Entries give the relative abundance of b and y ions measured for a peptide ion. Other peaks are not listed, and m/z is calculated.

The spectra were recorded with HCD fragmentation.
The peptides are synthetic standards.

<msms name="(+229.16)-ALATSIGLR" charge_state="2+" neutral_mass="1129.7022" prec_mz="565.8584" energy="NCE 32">
<peak_list>
  <pt mz="175.119" intensity="9999" ann="y1"/>
  <pt mz="288.203" intensity="500" ann="y2"/>
  <pt mz="301.207" intensity="5400" ann="b1"/>
  <pt mz="414.291" intensity="3100" ann="b2"/>
  <pt mz="458.309" intensity="1000" ann="y4"/>
  <pt mz="485.328" intensity="1899" ann="b3"/>
  <pt mz="545.341" intensity="2600" ann="y5"/>
  <pt mz="586.376" intensity="1500" ann="b4"/>
  <pt mz="646.388" intensity="1999" ann="y6"/>
  <pt mz="673.408" intensity="2500" ann="b5"/>
  <pt mz="717.425" intensity="2400" ann="y7"/>
  <pt mz="786.492" intensity="2099" ann="b6"/>
  <pt mz="830.509" intensity="2800" ann="y8"/>
  <pt mz="843.514" intensity="3401" ann="b7"/>
  <pt mz="956.598" intensity="2600" ann="b8"/>
</peak_list>
</msms>

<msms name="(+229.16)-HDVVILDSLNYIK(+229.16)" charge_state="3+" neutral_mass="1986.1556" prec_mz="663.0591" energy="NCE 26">
<peak_list>
  <pt mz="291.166" intensity="488" ann="b3 2+"/>
  <pt mz="326.715" intensity="244" ann="y3 2+"/>
  <pt mz="340.700" intensity="1950" ann="b4 2+"/>
  <pt mz="376.276" intensity="9755" ann="y1"/>
  <pt mz="383.737" intensity="488" ann="y4 2+"/>
  <pt mz="397.242" intensity="3415" ann="b5 2+"/>
  <pt mz="453.784" intensity="1950" ann="b6 2+"/>
  <pt mz="482.256" intensity="244" ann="b2"/>
  <pt mz="489.360" intensity="9999" ann="y2"/>
  <pt mz="511.298" intensity="4633" ann="b7 2+"/>
  <pt mz="554.814" intensity="5854" ann="b8 2+"/>
  <pt mz="581.324" intensity="975" ann="b3"/>
  <pt mz="611.356" intensity="732" ann="b9 2+"/>
  <pt mz="652.423" intensity="5366" ann="y3"/>
  <pt mz="668.377" intensity="3901" ann="b10 2+"/>
  <pt mz="680.393" intensity="4633" ann="b4"/>
  <pt mz="749.909" intensity="5610" ann="b11 2+"/>
  <pt mz="766.466" intensity="7802" ann="y4"/>
  <pt mz="793.477" intensity="4877" ann="b5"/>
  <pt mz="879.550" intensity="975" ann="y5"/>
  <pt mz="906.561" intensity="2195" ann="b6"/>
  <pt mz="966.582" intensity="732" ann="y6"/>
  <pt mz="1021.588" intensity="1219" ann="b7"/>
  <pt mz="1081.609" intensity="732" ann="y7"/>
  <pt mz="1108.620" intensity="1219" ann="b8"/>
  <pt mz="1221.704" intensity="488" ann="b9"/>
  <pt mz="1335.747" intensity="244" ann="b10"/>
</peak_list>
</msms>

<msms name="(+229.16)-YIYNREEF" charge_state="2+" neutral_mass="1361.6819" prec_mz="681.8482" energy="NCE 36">
<peak_list>
  <pt mz="166.086" intensity="2600" ann="y1"/>
  <pt mz="393.234" intensity="6601" ann="b1"/>
  <pt mz="470.266" intensity="3899" ann="b5 2+"/>
  <pt mz="506.318" intensity="9999" ann="b2"/>
  <pt mz="534.787" intensity="2199" ann="b6 2+"/>
  <pt mz="580.273" intensity="1200" ann="y4"/>
  <pt mz="599.309" intensity="4599" ann="b7 2+"/>
  <pt mz="669.381" intensity="7499" ann="b3"/>
  <pt mz="694.315" intensity="1400" ann="y5"/>
  <pt mz="783.424" intensity="4399" ann="b4"/>
  <pt mz="857.379" intensity="4499" ann="y6"/>
  <pt mz="970.463" intensity="7099" ann="y7"/>
</peak_list>
</msms>

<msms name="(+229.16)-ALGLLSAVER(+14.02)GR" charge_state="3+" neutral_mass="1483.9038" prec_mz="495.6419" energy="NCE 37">
<peak_list>
  <pt mz="175.119" intensity="1200" ann="y1"/>
  <pt mz="201.632" intensity="3300" ann="y3 2+"/>
  <pt mz="232.140" intensity="1100" ann="y2"/>
  <pt mz="266.154" intensity="200" ann="y4 2+"/>
  <pt mz="301.207" intensity="1500" ann="b1"/>
  <pt mz="315.688" intensity="300" ann="y5 2+"/>
  <pt mz="351.206" intensity="600" ann="y6 2+"/>
  <pt mz="394.722" intensity="900" ann="y7 2+"/>
  <pt mz="402.257" intensity="400" ann="y3"/>
  <pt mz="414.291" intensity="1000" ann="b2"/>
  <pt mz="451.264" intensity="800" ann="y8 2+"/>
  <pt mz="471.313" intensity="7001" ann="b3"/>
  <pt mz="507.806" intensity="300" ann="y9 2+"/>
  <pt mz="531.300" intensity="400" ann="y4"/>
  <pt mz="536.317" intensity="1500" ann="y10 2+"/>
  <pt mz="584.397" intensity="9999" ann="b4"/>
  <pt mz="592.859" intensity="2300" ann="y11 2+"/>
  <pt mz="627.393" intensity="400" ann="b10 2+"/>
  <pt mz="630.368" intensity="500" ann="y5"/>
  <pt mz="655.903" intensity="1100" ann="b11 2+"/>
  <pt mz="697.481" intensity="1999" ann="b5"/>
  <pt mz="701.405" intensity="400" ann="y6"/>
  <pt mz="784.513" intensity="900" ann="b6"/>
  <pt mz="788.437" intensity="1100" ann="y7"/>
  <pt mz="855.550" intensity="600" ann="b7"/>
  <pt mz="901.521" intensity="400" ann="y8"/>
  <pt mz="954.619" intensity="100" ann="b8"/>
  <pt mz="1071.627" intensity="200" ann="y10"/>
  <pt mz="1083.661" intensity="200" ann="b9"/>
</peak_list>
</msms>

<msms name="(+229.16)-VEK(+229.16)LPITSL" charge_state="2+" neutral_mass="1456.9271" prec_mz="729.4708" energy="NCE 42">
<peak_list>
  <pt mz="132.102" intensity="600" ann="y1"/>
  <pt mz="219.134" intensity="1400" ann="y2"/>
  <pt mz="320.182" intensity="600" ann="y3"/>
  <pt mz="329.239" intensity="3501" ann="b1"/>
  <pt mz="458.281" intensity="4099" ann="b2"/>
  <pt mz="464.815" intensity="9999" ann="b4 2+"/>
  <pt mz="513.342" intensity="2900" ann="b5 2+"/>
  <pt mz="530.318" intensity="500" ann="y5"/>
  <pt mz="569.884" intensity="2700" ann="b6 2+"/>
  <pt mz="620.407" intensity="800" ann="b7 2+"/>
  <pt mz="643.403" intensity="300" ann="y6"/>
  <pt mz="663.924" intensity="300" ann="b8 2+"/>
  <pt mz="815.539" intensity="1300" ann="b3"/>
  <pt mz="928.623" intensity="700" ann="b4"/>
  <pt mz="1000.660" intensity="100" ann="y7"/>
  <pt mz="1129.703" intensity="200" ann="y8"/>
</peak_list>
</msms>

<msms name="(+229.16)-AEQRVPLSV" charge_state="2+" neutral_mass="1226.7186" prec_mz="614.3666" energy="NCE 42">
<peak_list>
  <pt mz="118.086" intensity="600" ann="y1"/>
  <pt mz="205.118" intensity="2300" ann="y2"/>
  <pt mz="301.207" intensity="3501" ann="b1"/>
  <pt mz="318.202" intensity="300" ann="y3"/>
  <pt mz="357.708" intensity="9999" ann="b4 2+"/>
  <pt mz="407.243" intensity="900" ann="b5 2+"/>
  <pt mz="415.255" intensity="1800" ann="y4"/>
  <pt mz="430.250" intensity="5000" ann="b2"/>
  <pt mz="455.769" intensity="1100" ann="b6 2+"/>
  <pt mz="512.311" intensity="900" ann="b7 2+"/>
  <pt mz="555.827" intensity="1000" ann="b8 2+"/>
  <pt mz="558.308" intensity="1899" ann="b3"/>
  <pt mz="714.410" intensity="400" ann="b4"/>
  <pt mz="798.483" intensity="1600" ann="y7"/>
  <pt mz="927.526" intensity="400" ann="y8"/>
</peak_list>
</msms>

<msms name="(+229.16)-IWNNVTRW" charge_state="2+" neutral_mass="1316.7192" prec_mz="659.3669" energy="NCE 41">
<peak_list>
  <pt mz="205.097" intensity="800" ann="y1"/>
  <pt mz="343.254" intensity="6699" ann="b1"/>
  <pt mz="361.198" intensity="900" ann="y2"/>
  <pt mz="462.246" intensity="1100" ann="y3"/>
  <pt mz="529.334" intensity="2900" ann="b2"/>
  <pt mz="557.322" intensity="900" ann="b7 2+"/>
  <pt mz="561.314" intensity="700" ann="y4"/>
  <pt mz="643.377" intensity="6899" ann="b3"/>
  <pt mz="675.357" intensity="1100" ann="y5"/>
  <pt mz="757.419" intensity="9999" ann="b4"/>
  <pt mz="789.400" intensity="5297" ann="y6"/>
  <pt mz="856.488" intensity="2099" ann="b5"/>
  <pt mz="957.536" intensity="1700" ann="b6"/>
</peak_list>
</msms>

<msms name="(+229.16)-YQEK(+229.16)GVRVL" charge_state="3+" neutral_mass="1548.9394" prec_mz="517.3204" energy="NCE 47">
<peak_list>
  <pt mz="132.102" intensity="1999" ann="y1"/>
  <pt mz="231.170" intensity="3000" ann="y2"/>
  <pt mz="387.271" intensity="1500" ann="y3"/>
  <pt mz="393.234" intensity="7001" ann="b1"/>
  <pt mz="450.813" intensity="1400" ann="y6 2+"/>
  <pt mz="504.300" intensity="5200" ann="b4 2+"/>
  <pt mz="521.292" intensity="5800" ann="b2"/>
  <pt mz="532.811" intensity="9999" ann="b5 2+"/>
  <pt mz="543.361" intensity="2500" ann="y5"/>
  <pt mz="579.364" intensity="1500" ann="y8 2+"/>
  <pt mz="582.345" intensity="3701" ann="b6 2+"/>
  <pt mz="650.335" intensity="4499" ann="b3"/>
  <pt mz="1157.720" intensity="400" ann="y8"/>
  <pt mz="1163.682" intensity="700" ann="b6"/>
</peak_list>
</msms>

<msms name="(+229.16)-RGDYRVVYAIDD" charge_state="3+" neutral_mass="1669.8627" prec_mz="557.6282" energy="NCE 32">
<peak_list>
  <pt mz="134.045" intensity="1700" ann="y1"/>
  <pt mz="249.072" intensity="3501" ann="y2"/>
  <pt mz="279.664" intensity="1400" ann="b3 2+"/>
  <pt mz="362.156" intensity="100" ann="y3"/>
  <pt mz="386.271" intensity="100" ann="b1"/>
  <pt mz="439.246" intensity="400" ann="b5 2+"/>
  <pt mz="488.780" intensity="200" ann="b6 2+"/>
  <pt mz="538.314" intensity="800" ann="b7 2+"/>
  <pt mz="558.320" intensity="7797" ann="b3"/>
  <pt mz="619.846" intensity="2300" ann="b8 2+"/>
  <pt mz="655.364" intensity="9999" ann="b9 2+"/>
  <pt mz="711.906" intensity="3200" ann="b10 2+"/>
  <pt mz="769.420" intensity="1800" ann="b11 2+"/>
  <pt mz="1113.557" intensity="100" ann="y9"/>
</peak_list>
</msms>

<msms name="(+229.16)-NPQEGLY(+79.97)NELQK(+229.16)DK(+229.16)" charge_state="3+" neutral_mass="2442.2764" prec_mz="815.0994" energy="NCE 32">
<peak_list>
  <pt mz="344.213" intensity="9999" ann="b1"/>
  <pt mz="376.276" intensity="5497" ann="y1"/>
  <pt mz="424.784" intensity="800" ann="y3 2+"/>
  <pt mz="441.266" intensity="300" ann="b2"/>
  <pt mz="488.813" intensity="1400" ann="y4 2+"/>
  <pt mz="491.303" intensity="1100" ann="y2"/>
  <pt mz="545.355" intensity="1999" ann="y5 2+"/>
  <pt mz="569.324" intensity="1000" ann="b3"/>
  <pt mz="609.877" intensity="500" ann="y6 2+"/>
  <pt mz="666.898" intensity="500" ann="y7 2+"/>
  <pt mz="698.367" intensity="2099" ann="b4"/>
  <pt mz="755.389" intensity="500" ann="b5"/>
  <pt mz="844.955" intensity="300" ann="y9 2+"/>
  <pt mz="848.561" intensity="600" ann="y3"/>
  <pt mz="868.473" intensity="800" ann="b6"/>
  <pt mz="873.466" intensity="2199" ann="y10 2+"/>
  <pt mz="937.987" intensity="400" ann="y11 2+"/>
  <pt mz="976.619" intensity="500" ann="y4"/>
  <pt mz="976.998" intensity="400" ann="b12 2+"/>
  <pt mz="1034.511" intensity="1700" ann="b13 2+"/>
  <pt mz="1050.543" intensity="3798" ann="y13 2+"/>
  <pt mz="1089.703" intensity="200" ann="y5"/>
  <pt mz="1225.545" intensity="100" ann="b8"/>
  <pt mz="1354.588" intensity="500" ann="b9"/>
  <pt mz="1467.672" intensity="200" ann="b10"/>
</peak_list>
</msms>